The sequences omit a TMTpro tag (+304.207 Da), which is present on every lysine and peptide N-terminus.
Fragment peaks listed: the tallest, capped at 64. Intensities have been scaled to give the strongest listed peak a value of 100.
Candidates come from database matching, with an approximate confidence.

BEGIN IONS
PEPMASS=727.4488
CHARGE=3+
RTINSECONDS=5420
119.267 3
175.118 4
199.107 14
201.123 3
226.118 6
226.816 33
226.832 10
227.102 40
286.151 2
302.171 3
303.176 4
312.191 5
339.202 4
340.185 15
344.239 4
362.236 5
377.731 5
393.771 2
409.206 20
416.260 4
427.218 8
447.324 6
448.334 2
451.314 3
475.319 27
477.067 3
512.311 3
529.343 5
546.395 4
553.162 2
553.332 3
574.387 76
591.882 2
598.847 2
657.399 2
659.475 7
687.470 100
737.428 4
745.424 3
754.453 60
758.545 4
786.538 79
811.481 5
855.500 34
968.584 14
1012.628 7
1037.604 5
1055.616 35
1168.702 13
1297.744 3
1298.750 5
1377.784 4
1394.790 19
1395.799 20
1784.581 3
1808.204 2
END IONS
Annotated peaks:
175.12	y1
303.18	y2
416.26	y3
529.34	y4
657.40	y5
754.45	y6
377.73	y6++
855.50	y7
968.58	y8
1055.62	y9
1168.70	y10
1297.74	y11
1394.79	y12
362.24	b1
475.32	b2
574.39	b3
687.47	b4
786.54	b5
1012.63	b7
286.15	y2-NH3
737.43	y6-NH3
1037.60	y9-H2O
447.32	a2
546.40	a3
659.48	a4
758.55	a5
199.11	int TP
201.12	int IS
226.12	int PQ
227.10	int PE
302.17	int SLT
312.19	int LTP
339.20	int PQL
340.19	int PEI
427.22	int PEIS
1395.80	y12 M+1
Proposed peptides:
1) GIVLVPEISLTPQLIQR	0.65
2) GLVLVPEISLTPQLIQR	0.35
The I/L forms fit the peaks equally well.
Observed mass: 2179.325 Da

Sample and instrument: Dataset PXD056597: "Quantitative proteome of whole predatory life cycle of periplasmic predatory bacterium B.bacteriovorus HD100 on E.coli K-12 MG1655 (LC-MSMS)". Material from Bdellovibrio bacteriovorus HD100 was analysed. The study measures the proteome of the predatory bacterium Bdellovibrio bacteriovorus HD100 across its whole predatory life cycle on Escherichia coli K-12 MG1655 prey, sampling from 15 min to 7 h after mixing, plus attack-phase predator and prey-only controls. Each biological replicate (five in total) was TMTpro 18-plex labelled with a pooled reference, then fractionated at high pH before LC-MS/MS. The sample: strain: HD100 and K-12 MG1655; material: cell pellet; genotype: wild type; medium: Ca/HEPES buffer. The proteins had been digested by trypsin. Spectra from Orbitrap Fusion Lumos.